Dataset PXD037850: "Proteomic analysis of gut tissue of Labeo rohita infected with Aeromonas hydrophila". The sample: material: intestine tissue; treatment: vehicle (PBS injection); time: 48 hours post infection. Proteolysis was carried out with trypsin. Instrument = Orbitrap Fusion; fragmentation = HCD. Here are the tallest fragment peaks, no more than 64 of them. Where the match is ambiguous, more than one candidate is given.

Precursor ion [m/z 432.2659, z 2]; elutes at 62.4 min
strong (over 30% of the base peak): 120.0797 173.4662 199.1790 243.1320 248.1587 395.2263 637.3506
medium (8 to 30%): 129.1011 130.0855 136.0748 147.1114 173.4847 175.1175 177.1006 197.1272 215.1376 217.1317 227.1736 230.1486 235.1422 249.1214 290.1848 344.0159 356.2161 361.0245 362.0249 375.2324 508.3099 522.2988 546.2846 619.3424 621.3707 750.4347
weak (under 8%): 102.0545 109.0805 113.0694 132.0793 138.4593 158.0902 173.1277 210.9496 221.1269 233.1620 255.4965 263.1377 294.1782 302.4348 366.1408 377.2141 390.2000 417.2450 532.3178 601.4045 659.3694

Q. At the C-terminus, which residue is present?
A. Lysine, written K.

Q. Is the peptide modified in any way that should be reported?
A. No reportable modification.

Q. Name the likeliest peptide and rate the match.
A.
1. LIEIFTK (99%)

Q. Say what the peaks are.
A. 199.1790 [a2+], 120.0797 [imm. F], 637.3506 [y5+], 395.2263 [y3+], 248.1587 [y2+], 243.1320 [int. IE], 215.1376 [int. IE-CO], 750.4347 [y6+], 227.1736 [b2+], 129.1011 [y1-H2O+], 147.1114 [y1+], 508.3099 [y4+], 619.3424 [y5-H2O+], 230.1486 [y2-H2O+], 249.1214 [int. FT], 130.0855 [y1-NH3+], 356.2161 [b3+], 221.1269 [int. FT-CO], 377.2141 [y3-H2O+], 390.2000 [int. EIF], 102.0545 [imm. E]

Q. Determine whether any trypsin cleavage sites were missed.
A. Count: 0.

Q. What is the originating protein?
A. 45 kDa calcium-binding protein (ROHU_020342, A0A498MXY2), residues 131 to 137; number of other genes with the same peptide: 1.

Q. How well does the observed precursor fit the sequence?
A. Error +1.0 ppm vs. calculated m/z 432.2655.

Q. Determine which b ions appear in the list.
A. b2 and b3.